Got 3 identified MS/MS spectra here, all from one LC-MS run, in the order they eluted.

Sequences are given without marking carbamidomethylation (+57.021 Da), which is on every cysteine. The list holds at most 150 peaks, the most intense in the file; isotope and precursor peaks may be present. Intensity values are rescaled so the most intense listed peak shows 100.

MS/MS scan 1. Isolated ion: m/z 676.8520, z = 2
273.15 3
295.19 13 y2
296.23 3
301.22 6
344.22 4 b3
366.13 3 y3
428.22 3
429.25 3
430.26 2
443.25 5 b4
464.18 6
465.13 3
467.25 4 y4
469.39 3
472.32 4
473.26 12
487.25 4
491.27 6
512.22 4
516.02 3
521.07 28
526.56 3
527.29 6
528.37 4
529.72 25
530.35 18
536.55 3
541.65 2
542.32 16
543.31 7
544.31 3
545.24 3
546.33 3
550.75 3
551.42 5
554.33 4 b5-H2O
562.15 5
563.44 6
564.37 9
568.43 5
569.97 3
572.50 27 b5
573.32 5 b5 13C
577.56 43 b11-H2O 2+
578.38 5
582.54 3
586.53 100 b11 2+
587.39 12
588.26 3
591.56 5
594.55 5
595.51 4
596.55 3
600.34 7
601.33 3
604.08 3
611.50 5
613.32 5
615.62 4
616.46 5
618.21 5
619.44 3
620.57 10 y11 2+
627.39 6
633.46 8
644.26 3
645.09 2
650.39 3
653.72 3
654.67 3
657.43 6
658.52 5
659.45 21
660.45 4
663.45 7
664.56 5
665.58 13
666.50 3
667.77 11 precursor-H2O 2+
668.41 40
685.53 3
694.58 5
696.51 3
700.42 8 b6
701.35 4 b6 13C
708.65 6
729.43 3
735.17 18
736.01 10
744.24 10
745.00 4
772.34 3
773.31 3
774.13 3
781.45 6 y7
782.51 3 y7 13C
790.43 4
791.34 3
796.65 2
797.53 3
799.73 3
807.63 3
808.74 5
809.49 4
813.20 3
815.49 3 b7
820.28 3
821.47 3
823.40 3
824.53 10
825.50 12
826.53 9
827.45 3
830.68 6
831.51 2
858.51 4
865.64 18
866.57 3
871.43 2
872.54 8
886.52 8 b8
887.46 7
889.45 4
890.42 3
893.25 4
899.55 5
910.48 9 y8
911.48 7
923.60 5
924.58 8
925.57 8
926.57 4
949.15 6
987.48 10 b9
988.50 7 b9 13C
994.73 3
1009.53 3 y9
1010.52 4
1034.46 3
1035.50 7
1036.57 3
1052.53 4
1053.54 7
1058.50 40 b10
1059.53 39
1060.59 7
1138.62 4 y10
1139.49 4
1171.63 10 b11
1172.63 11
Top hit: LTEVEKN[+0.9840]ATALY (0.98)
Formula: C60H97N13O22 | Monoisotopic mass: 1351.6871 Da | Precursor error: +1.7 ppm | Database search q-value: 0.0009 | Precursor neutral mass: 1351.689 Da | Residues whose order the peaks leave open: none

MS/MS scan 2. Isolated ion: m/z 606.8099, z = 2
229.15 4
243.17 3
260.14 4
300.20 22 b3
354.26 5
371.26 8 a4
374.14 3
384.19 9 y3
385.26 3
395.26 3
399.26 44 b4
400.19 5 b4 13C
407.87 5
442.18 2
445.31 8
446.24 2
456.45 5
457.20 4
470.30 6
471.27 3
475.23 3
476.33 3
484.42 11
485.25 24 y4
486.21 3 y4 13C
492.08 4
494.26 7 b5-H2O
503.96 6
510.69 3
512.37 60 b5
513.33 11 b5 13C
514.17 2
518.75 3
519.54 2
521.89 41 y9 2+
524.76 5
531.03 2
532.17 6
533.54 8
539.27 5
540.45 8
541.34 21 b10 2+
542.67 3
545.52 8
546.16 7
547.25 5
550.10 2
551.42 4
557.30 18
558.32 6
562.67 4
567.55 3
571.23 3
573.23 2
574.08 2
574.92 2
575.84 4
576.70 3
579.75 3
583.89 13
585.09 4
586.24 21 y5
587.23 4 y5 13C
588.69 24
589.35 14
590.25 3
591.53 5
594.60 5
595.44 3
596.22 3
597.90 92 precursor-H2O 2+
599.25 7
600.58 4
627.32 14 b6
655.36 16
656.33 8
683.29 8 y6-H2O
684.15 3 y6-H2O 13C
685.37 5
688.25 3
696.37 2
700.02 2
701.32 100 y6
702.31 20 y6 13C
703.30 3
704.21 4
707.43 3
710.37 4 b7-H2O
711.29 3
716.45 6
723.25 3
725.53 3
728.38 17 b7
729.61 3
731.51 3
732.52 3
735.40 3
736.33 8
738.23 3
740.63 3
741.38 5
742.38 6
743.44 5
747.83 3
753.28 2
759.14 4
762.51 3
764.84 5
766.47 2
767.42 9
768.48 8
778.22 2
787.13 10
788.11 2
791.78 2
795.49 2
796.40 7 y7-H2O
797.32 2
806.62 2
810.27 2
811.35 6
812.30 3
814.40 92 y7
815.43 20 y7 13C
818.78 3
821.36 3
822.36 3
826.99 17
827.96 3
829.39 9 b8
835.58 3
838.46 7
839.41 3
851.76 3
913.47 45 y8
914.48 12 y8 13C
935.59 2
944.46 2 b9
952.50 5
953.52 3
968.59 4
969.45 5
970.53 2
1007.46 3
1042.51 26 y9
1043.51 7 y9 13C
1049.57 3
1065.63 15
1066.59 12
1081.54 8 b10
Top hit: GIEVIN[+0.9840]TTDHL (0.99)
Formula: C52H85N13O20 | Monoisotopic mass: 1211.6034 Da | Precursor error: +1.5 ppm | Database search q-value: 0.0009 | Precursor neutral mass: 1211.605 Da | Residues whose order the peaks leave open: G1-I2

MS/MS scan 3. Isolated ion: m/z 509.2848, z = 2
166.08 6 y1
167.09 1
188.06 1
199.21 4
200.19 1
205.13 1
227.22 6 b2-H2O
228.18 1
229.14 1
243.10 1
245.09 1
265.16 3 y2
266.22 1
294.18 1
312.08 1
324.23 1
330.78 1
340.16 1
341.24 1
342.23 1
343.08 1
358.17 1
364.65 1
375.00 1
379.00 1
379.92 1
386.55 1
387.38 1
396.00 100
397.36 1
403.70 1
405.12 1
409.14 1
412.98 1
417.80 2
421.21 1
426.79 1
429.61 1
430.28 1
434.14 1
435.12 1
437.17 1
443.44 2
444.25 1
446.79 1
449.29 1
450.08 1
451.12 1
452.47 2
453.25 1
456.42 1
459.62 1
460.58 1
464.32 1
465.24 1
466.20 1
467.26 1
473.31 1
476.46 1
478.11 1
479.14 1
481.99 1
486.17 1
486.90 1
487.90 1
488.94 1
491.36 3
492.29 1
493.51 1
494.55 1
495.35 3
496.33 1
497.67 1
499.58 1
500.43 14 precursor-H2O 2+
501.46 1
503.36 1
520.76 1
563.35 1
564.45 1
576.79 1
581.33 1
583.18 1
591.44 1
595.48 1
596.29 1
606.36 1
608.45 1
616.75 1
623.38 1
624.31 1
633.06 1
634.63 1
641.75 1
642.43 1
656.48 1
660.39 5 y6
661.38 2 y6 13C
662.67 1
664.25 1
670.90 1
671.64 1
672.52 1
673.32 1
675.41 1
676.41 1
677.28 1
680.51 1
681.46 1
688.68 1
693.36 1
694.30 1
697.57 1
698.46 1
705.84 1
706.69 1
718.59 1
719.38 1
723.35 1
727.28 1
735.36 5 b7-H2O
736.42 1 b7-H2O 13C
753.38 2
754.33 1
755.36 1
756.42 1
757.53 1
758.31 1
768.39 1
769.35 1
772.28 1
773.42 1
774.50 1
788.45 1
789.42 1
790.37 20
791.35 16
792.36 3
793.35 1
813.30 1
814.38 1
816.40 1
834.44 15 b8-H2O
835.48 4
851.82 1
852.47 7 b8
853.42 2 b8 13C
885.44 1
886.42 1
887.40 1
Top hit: EDLPKAVVF (0.85)
Formula: C48H76N10O14 | Monoisotopic mass: 1016.5542 Da | Precursor error: +0.8 ppm | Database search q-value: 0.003 | Precursor neutral mass: 1016.555 Da | Residues whose order the peaks leave open: E1-L3, P4-V7

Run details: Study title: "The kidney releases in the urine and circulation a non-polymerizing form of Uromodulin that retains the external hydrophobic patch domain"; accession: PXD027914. The sample derives from Homo sapiens. Recorded for this sample: method: Orbitrap Fusion Lumos, chymotrypsin digest, CID. Peptides were produced with chymotrypsin as the protease. Tandem mass spectra were obtained by CID. Fragment tolerance: 0.5 m/z.